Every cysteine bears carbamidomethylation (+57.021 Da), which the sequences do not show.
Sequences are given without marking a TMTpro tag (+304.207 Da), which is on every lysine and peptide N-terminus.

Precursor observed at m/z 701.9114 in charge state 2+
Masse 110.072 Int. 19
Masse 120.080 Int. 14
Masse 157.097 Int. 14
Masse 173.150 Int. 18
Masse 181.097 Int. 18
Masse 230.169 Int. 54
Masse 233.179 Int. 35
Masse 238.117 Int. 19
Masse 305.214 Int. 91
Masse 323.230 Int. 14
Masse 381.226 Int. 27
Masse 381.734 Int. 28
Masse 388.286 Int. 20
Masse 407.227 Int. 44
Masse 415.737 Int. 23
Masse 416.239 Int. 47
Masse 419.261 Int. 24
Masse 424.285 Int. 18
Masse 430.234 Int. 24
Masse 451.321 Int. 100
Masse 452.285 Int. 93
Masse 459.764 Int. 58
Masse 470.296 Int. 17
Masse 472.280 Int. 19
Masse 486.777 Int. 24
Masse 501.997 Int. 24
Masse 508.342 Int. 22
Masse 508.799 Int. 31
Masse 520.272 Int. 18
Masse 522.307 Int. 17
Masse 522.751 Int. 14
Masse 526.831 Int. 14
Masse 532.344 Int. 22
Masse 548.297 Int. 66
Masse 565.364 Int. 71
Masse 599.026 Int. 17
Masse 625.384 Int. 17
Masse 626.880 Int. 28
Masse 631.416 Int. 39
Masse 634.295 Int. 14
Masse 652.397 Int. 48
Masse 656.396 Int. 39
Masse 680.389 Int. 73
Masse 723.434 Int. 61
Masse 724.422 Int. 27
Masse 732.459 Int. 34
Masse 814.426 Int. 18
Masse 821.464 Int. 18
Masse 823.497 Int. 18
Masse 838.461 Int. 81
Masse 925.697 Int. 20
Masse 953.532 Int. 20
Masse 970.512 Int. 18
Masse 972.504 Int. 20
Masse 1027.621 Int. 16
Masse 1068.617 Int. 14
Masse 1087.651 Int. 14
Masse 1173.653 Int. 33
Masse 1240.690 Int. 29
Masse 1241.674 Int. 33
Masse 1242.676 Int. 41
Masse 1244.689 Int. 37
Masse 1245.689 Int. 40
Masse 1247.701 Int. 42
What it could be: {"FIDASNK": 0.98}
Mods: only the fixed ones
Formula: C51[13C]14H105N11[15N]4O18
Share of listed intensity explained: 31%
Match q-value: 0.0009
From protein: Ankyrin repeat and SAM domain-containing protein 1A (ANKS1A, Q92625)
Residues: 992-998
Measured neutral mass: 1401.808 Da
Order taken from the database: none
Ions assigned:
mz,ion
120.080,imm F
305.214,whole tag
424.285,a1
451.321,y1
452.285,b1
565.364,b2
652.397,y3
680.389,b3
723.434,y4
838.461,b5

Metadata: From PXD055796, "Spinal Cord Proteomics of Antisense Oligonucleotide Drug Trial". This one is from Homo sapiens. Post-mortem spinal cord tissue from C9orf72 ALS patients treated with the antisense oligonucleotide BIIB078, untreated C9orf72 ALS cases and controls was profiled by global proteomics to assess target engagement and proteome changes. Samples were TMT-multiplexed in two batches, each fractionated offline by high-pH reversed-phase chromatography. Sample details: run type: fraction series; material: spinal cord tissue; extract: high-pH reversed-phase peptide fraction; fraction: 06. enzyme=trypsin. Mass spectrometer Orbitrap Astral, fragmentation HCD.